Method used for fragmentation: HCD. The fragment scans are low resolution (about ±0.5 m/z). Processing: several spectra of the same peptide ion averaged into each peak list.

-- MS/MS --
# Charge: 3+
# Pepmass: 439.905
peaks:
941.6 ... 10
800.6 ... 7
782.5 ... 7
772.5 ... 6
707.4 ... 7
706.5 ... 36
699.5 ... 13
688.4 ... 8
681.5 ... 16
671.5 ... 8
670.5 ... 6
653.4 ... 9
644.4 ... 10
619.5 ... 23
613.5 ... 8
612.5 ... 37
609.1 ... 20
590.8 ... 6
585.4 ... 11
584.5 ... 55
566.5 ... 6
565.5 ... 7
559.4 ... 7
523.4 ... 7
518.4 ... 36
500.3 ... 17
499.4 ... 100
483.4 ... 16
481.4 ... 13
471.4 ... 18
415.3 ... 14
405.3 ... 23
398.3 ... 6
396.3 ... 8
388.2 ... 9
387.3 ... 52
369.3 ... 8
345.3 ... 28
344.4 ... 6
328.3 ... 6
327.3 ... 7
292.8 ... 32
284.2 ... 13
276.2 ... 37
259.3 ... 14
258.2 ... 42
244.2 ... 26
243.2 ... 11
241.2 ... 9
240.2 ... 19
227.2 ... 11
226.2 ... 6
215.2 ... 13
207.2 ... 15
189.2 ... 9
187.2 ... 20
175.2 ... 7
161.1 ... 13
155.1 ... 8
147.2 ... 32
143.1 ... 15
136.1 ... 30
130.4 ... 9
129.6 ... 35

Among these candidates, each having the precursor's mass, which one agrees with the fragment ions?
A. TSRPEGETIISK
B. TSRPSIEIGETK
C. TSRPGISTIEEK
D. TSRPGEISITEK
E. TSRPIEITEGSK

C fits best. In terms of matched b and y ions, the counts are 5 for A, 7 for B, 15 for C, 9 for D and 5 for E.

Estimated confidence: 99%
Interpreted peaks: y1 147.2; y2 276.2; y3 405.3; y4 518.4; y5 619.5; y6 706.5; y10²⁺ 565.5; y11²⁺ 609.1; b2 189.2; b3 345.3; b5 499.4; b6 612.5; b7 699.5; b8 800.6; y2-H2O 258.2; y3-H2O 387.3; y6-H2O 688.4; b3-H2O 327.3; b5-H2O 481.4; b7-H2O 681.5; b8-H2O 782.5; a2 161.1; a5 471.4; b6 13C 613.5; y6 13C 707.4